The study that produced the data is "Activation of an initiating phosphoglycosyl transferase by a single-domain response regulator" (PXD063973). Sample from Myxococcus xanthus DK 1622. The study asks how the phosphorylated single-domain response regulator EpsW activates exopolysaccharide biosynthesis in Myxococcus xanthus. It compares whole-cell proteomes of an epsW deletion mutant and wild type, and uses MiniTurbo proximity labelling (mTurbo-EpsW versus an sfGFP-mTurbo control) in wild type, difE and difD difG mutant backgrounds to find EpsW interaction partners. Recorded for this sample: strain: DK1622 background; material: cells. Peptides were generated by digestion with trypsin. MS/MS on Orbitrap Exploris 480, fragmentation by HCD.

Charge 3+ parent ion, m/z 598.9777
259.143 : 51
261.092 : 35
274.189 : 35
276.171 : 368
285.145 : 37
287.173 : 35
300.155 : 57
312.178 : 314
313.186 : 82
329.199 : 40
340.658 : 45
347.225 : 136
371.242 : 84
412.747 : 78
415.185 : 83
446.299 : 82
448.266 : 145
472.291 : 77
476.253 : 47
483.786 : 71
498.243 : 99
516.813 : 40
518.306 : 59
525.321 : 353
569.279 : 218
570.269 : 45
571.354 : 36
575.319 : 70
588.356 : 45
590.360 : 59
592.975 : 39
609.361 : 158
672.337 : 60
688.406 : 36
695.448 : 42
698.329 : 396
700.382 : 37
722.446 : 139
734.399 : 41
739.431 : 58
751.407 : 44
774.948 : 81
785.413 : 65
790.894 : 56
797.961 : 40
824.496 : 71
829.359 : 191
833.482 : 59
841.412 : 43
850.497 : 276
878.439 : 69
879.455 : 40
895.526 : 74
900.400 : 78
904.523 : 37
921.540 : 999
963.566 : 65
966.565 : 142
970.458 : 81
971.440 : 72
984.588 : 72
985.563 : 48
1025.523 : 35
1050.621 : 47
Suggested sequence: LTGKPVVEAAMEAADHR (confidence 99%)
Modified residues: none; Chemical formula: C76H127N23O25S; Theoretical neutral mass: 1793.9094 Da; Intensity explained: 36%; Bonds covered: 10 of 16; Source protein: Uncharacterized protein (MXAN_3701, Q1D636); Position in protein: 335-351
Peak assignments: 312.178 = y2, 498.243 = y4, 569.279 = y5, 285.145 = y5^2, 698.329 = y6, 829.359 = y7, 415.185 = y7^2, 900.400 = y8, 971.440 = y9, 790.894 = y15^2, 841.412 = y16^2, 695.448 = b7, 824.496 = b8, 412.747 = b8^2, 895.526 = b9, 448.266 = b9^2, 966.565 = b10, 483.786 = b10^2, 340.658 = y6-18^2, 592.975 = precursor-18^3, 287.173 = internal TGK, 300.155 = internal VEA
Probably mixed in: FKAQIYVLSK (2+), giving 276.171 = b2, 446.299 = y4, 609.361 = y5, 722.446 = y6, 921.540 = y8, 963.566 = b8